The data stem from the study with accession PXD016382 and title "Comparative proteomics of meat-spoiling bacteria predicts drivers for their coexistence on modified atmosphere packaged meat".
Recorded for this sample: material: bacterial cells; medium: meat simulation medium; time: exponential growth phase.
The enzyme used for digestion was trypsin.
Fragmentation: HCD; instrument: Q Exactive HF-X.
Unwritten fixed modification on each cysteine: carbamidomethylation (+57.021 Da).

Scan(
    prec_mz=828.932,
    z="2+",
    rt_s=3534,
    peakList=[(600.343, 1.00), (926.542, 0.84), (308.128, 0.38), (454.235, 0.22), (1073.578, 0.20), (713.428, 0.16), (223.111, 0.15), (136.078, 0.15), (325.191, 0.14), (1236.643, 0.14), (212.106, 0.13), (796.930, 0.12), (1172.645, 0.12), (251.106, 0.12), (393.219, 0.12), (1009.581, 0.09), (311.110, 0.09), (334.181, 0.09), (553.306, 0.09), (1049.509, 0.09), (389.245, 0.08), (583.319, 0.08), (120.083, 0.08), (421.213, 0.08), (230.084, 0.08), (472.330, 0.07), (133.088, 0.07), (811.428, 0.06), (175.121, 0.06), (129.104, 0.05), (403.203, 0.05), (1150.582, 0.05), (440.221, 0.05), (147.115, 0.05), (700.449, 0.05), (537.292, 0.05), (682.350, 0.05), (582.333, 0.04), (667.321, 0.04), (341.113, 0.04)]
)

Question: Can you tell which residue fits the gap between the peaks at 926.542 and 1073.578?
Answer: Gap of 147.036 observed, consistent with residue mass 147.035 for methionine (M) with oxidation.

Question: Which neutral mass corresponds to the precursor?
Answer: Neutral mass: 1655.849 Da; formula: (m/z − 1.00728) × 2.

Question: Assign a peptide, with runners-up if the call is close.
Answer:
  SYGLYM[Oxidation]PELDLLAR (confidence 0.99)

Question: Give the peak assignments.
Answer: 175.12 -> y1, 472.33 -> y4, 700.45 -> y6, 926.54 -> y8, 1073.58 -> y9, 537.29 -> y9(2+), 1236.64 -> y10, 251.11 -> b2, 308.13 -> b3, 421.21 -> b4, 1009.58 -> y9-CH4SO, 1172.65 -> y10-CH4SO, 403.20 -> b4-H2O, 667.32 -> b6-CH4SO, 223.11 -> a2, 393.22 -> a4, 796.93 -> precursor-CH4SO(2+), 311.11 -> YM[Oxidation] internal, 334.18 -> YGL internal, 136.08 -> immonium Y

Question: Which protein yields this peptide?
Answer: Thiol peroxidase (tpx, A0AAW8R965, Carnobacterium divergens), residues 113 to 126 (not unique: other genes encoding it, 1).

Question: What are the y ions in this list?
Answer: y1, y4, y6, y8, y9 and y10.

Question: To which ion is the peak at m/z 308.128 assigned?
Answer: The ion observed at m/z 308.128 is b3. It represents the first 3 residues (SYG), charge 1+.